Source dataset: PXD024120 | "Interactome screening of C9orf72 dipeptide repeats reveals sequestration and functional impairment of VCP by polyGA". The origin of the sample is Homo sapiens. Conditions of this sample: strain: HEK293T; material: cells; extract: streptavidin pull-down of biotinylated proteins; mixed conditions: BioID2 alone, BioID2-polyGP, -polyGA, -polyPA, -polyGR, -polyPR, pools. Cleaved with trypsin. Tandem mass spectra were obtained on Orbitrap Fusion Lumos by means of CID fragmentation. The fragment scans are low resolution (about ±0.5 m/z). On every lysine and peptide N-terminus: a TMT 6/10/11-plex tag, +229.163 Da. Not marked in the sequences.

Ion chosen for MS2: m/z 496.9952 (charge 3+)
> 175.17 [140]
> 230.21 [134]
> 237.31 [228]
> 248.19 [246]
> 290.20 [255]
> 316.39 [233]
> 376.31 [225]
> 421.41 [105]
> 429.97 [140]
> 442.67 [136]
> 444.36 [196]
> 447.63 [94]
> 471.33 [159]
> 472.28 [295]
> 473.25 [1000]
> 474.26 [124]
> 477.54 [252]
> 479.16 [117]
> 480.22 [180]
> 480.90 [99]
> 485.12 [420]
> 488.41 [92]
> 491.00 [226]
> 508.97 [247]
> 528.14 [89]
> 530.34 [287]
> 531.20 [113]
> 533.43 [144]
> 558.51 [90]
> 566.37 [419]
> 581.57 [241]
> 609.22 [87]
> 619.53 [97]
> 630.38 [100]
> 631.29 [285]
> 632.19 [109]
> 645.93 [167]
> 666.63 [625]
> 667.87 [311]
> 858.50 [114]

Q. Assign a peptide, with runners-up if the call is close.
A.
- KLTGTGPK	90%

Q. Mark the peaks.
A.
237.31  y2(2+)
316.39  y4(2+)
376.31  y1
429.97  b4(2+)
471.33  b5-H2O(2+)
473.25  y2
474.26  y2 M+1
480.22  b5(2+)
491.00  p-H2O(3+)
508.97  b6(2+)
530.34  y3
531.20  y3 M+1
631.29  y4
632.19  y4 M+1
858.50  b4

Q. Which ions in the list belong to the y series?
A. y1, y2, y3 and y4.

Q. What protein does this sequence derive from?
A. Calmodulin-regulated spectrin-associated protein 1 (CAMSAP1, Q5T5Y3), residues 1538 to 1545.